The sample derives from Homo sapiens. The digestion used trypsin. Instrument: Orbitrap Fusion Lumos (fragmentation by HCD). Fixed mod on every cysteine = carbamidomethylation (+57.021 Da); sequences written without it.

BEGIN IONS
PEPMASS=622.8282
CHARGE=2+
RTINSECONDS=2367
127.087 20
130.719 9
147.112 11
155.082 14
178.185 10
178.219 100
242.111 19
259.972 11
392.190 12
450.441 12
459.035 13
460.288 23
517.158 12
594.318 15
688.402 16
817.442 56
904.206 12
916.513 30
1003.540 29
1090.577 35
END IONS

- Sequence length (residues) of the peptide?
  11 residues.

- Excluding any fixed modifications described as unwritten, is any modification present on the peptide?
  Yes, report a diglycine remnant of ubiquitin on K9.

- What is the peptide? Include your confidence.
  GPSSVEDIK(gg)AK (90%); or GPSSVEDIKAK(gg) (5%)
Same sequence; the site is what is uncertain.

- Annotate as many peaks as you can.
  127.087 -> a2 | 147.112 -> y1 | 155.082 -> b2 | 242.111 -> b3 | 460.288 -> y3 | 594.318 -> y10^2 | 688.402 -> y5 | 817.442 -> y6 | 916.513 -> y7 | 1003.540 -> y8 | 1090.577 -> y9

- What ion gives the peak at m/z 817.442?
  It is y6 at m/z 817.442: the last 6 residues (EDIKAK), charge 1+.